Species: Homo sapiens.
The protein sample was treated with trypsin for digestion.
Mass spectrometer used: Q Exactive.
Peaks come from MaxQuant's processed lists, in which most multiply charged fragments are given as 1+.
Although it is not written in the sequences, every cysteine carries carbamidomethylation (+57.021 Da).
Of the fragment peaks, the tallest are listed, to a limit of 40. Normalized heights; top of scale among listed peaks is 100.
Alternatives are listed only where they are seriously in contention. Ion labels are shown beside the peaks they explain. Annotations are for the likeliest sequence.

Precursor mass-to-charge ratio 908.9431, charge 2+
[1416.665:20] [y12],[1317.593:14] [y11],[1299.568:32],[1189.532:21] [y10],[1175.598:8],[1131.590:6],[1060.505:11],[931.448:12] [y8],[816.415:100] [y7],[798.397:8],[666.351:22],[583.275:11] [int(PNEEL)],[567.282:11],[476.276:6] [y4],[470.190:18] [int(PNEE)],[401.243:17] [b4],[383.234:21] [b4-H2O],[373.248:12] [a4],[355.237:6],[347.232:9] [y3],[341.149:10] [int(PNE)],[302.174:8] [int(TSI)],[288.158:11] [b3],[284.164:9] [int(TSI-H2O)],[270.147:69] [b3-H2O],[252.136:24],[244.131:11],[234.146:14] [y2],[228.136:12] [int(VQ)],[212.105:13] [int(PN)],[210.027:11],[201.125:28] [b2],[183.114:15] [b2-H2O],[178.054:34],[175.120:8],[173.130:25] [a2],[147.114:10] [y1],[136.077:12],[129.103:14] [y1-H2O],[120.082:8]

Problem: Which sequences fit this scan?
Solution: VTSIVQEEDPNEELSK [0.99]